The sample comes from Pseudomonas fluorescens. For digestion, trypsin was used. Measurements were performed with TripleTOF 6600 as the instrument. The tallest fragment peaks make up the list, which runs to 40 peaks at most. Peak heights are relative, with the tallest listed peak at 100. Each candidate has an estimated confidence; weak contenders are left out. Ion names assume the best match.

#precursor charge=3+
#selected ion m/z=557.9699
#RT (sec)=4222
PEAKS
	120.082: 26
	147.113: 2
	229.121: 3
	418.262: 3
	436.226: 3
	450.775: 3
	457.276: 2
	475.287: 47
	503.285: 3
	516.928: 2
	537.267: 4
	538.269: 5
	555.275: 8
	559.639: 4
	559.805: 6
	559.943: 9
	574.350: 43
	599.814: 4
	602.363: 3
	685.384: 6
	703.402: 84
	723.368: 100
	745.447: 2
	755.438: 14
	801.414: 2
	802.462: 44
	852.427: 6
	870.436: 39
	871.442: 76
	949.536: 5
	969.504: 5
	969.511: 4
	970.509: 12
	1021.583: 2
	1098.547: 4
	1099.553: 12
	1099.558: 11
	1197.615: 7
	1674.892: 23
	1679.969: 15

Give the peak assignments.
* 147.11 = y1+
* 418.26 = y4+
* 475.29 = y5+
* 574.35 = y6+
* 703.40 = y7+
* 802.46 = y8+
* 949.54 = y9+
* 555.28 = b6+
* 723.37 = b8+
* 870.44 = b9+
* 969.50 = b10+
* 1098.55 = b11+
* 1197.62 = b12+
* 457.28 = y5-H2O+
* 685.38 = y7-H2O+
* 537.27 = b6-H2O+
* 852.43 = b9-H2O+
* 120.08 = immonium F

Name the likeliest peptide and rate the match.
TPAPTSPAFVEVGATVK - confident

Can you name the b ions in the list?
b6, b8, b9, b10, b11 and b12.

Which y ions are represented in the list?
y1, y4, y5, y6, y7, y8 and y9.